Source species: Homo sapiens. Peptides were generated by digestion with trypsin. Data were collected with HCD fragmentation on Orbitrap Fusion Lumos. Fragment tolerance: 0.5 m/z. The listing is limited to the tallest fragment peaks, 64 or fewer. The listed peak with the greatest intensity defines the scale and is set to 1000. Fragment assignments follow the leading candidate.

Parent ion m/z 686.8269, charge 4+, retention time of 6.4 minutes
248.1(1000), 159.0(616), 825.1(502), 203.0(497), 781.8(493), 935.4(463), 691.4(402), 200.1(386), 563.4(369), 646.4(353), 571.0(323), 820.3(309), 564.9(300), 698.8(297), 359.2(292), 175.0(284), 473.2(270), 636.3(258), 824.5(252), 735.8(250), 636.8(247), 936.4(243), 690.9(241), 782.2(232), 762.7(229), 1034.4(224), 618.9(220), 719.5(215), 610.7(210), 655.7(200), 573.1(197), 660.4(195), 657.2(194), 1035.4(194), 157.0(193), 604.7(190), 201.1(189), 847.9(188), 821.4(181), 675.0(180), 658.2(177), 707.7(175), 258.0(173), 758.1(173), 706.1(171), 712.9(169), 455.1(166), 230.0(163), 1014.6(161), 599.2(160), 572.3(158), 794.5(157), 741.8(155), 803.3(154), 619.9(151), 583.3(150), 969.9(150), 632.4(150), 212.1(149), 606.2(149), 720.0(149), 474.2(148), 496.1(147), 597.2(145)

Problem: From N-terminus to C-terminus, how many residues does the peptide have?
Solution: 25 residues long.

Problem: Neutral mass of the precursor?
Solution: 2743.278 Da, found by subtracting 1.00728 from the m/z and multiplying the difference by 4.

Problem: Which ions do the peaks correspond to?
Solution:
y(2) 248.1
y(4) 563.4
y(6) 691.4
y(7) 820.3
y(8) 935.4
y(9) 1034.4
y(11) 2+ 646.4
y(12) 2+ 675.0
y(21) 3+ 781.8
b(2) 203.0
b(5) 473.2
b(13) 2+ 698.8
b(16) 3+ 571.0
y(3)-H2O 359.2
b(12)-H2O 2+ 632.4
a(2) 175.0
imm. W 159.0
y(7) 13C 821.4
y(8) 13C 936.4

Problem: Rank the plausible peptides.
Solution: SDAKAVQNSSRHDGKEVDEGAWETK
Confidence: near certain

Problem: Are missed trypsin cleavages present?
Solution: 3 (after K4, R11 and K15).

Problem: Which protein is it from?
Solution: Protein LYRIC (MTDH, Q86UE4), residues 171 to 195.

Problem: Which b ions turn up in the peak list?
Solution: b2, b5, b13 and b16.

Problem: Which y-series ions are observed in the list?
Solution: y2, y4, y6, y7, y8, y9, y11, y12 and y21.